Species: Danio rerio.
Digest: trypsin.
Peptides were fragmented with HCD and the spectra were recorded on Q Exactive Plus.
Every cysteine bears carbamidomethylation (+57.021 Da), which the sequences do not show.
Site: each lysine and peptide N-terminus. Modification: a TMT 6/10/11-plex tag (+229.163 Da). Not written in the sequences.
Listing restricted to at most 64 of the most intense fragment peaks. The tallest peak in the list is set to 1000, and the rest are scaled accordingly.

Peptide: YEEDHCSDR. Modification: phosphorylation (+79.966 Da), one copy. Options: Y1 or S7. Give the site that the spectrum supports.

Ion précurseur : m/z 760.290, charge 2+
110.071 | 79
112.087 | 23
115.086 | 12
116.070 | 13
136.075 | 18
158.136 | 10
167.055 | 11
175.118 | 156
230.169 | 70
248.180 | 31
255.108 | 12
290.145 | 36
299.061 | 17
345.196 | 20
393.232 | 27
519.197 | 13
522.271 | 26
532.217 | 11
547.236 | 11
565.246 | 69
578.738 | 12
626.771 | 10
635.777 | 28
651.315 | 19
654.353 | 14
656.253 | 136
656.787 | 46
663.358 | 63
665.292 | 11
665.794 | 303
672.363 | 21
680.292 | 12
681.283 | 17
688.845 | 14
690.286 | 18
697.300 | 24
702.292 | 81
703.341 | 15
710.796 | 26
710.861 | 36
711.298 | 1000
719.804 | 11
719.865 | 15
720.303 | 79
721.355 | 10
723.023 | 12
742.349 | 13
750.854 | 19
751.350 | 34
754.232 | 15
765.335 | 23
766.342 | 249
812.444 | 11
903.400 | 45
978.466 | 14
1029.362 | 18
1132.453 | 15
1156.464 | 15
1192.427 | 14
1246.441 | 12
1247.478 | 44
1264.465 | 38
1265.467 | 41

The site is S7: YEEDHCS(ph)DR. The observation of b1 at 393.232, b4 at 766.342 and b5 at 903.400 is consistent with S7 and inconsistent with Y1.

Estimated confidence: very strong, 99%
Annotation: [(175.118, "y1"), (290.145, "y2"), (754.232, "y5"), (393.232, "b1"), (522.271, "b2"), (651.315, "b3"), (766.342, "b4"), (903.400, "b5"), (532.217, "b6^2"), (519.197, "y4-98"), (656.253, "y5-98"), (1029.362, "y8-98"), (1132.453, "b7-98"), (1247.478, "b8-98"), (711.298, "parent-98^2"), (110.071, "imm. H"), (112.087, "imm. R-17"), (136.075, "imm. Y"), (230.169, "intact tag")]